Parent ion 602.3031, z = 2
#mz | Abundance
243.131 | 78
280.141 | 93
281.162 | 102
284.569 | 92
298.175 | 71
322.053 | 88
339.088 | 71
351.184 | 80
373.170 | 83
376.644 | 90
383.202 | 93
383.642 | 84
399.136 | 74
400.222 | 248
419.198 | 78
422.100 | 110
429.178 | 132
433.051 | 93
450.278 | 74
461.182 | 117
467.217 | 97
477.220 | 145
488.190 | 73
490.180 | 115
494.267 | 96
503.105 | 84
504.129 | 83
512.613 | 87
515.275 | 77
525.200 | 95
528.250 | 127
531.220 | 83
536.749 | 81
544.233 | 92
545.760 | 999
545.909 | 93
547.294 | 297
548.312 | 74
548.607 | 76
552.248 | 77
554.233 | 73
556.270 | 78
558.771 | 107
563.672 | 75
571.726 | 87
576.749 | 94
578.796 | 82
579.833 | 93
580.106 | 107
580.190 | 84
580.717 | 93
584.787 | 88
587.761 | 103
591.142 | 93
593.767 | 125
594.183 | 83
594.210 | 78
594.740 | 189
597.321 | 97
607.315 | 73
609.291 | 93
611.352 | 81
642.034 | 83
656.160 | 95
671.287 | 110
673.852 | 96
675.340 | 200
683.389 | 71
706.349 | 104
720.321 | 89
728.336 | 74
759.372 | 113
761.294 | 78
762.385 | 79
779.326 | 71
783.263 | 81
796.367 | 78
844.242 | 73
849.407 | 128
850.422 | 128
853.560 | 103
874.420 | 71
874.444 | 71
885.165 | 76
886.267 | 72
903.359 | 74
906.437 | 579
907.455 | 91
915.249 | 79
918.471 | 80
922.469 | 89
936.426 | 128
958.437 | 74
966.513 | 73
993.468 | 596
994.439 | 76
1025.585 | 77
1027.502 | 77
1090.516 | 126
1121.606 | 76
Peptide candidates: {"LPSGSSQFPQR": 0.99}
Mods: none; Monoisotopic mass: 1202.6044 Da; Intensity explained: 31%; Bond coverage: 8 of 10; Precursor neutral mass: 1202.592 Da; Termini: one end was not made by the enzyme; Residues whose order the peaks leave open: P9-R11
Assignments:
- 400.222: y3
- 547.294: y4
- 675.340: y5
- 762.385: y6
- 849.407: y7
- 906.437: y8
- 993.468: y9
- 1090.516: y10
- 545.760: y10++
- 298.175: b3
- 383.202: y3-NH3
- 536.749: y10-H2O++
- 544.233: int. PSGSSQ

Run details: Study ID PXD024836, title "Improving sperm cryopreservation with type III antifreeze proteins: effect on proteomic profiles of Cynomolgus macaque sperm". Sample conditions: organism: Macaca fascicularis; material: sperm. Enzyme used for proteolysis: trypsin. The instrument used was timsTOF Pro.